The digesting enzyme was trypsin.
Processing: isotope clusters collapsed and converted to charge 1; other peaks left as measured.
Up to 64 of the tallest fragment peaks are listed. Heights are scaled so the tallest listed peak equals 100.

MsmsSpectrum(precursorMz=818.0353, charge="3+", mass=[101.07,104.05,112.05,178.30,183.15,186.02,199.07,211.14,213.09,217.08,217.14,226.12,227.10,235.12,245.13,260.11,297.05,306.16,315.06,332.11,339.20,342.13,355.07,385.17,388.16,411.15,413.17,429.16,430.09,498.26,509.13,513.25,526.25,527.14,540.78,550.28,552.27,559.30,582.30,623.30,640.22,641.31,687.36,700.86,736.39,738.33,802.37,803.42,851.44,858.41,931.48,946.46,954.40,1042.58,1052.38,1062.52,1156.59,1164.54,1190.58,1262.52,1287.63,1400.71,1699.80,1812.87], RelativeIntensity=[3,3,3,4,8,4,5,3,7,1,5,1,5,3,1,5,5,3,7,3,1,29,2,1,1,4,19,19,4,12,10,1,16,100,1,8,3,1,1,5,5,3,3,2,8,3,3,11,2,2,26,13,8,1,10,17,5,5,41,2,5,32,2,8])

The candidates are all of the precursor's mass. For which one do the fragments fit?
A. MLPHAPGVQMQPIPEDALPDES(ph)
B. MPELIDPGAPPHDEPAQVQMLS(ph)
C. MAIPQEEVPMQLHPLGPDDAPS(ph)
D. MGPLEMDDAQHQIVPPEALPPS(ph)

A: MLPHAPGVQMQPIPEDALPDES(ph).

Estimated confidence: confident, 99%
Matched peaks: immonium Q = 101.07; immonium M = 104.05; int. LP-28 = 183.15; y_1 = 186.02; int. LP = 211.14; int. PD = 213.09; y_2-98 = 217.08; a_2 = 217.14; int. QP = 226.12; int. PE = 227.10; int. PH = 235.12; b_2 = 245.13; int. QM = 260.11; y_2-18 = 297.05; int. PHA = 306.16; y_2 = 315.06; y_3-98 = 332.11; int. QPI = 339.20; int. PED = 342.13; int. QMQ = 388.16; int. PEDA = 413.17; y_4-98 = 429.16; y_3 = 430.09; y_4-18 = 509.13; int. PGVQM = 513.25; int. PEDAL = 526.25; y_4 = 527.14; b_5 = 550.28; int. PIPED = 552.27; int. PHAPGV = 559.30; int. PIPEDA = 623.30; y_5 = 640.22; int. PGVQMQ = 641.31; b_13^2+ = 700.86; b_8 = 803.42; b_9 = 931.48; y_9-98 = 954.40; y_9 = 1052.38; b_10 = 1062.52; y_11-98 = 1164.54; b_11 = 1190.58; y_11 = 1262.52; b_12 = 1287.63; b_13 = 1400.71; b_17 = 1812.87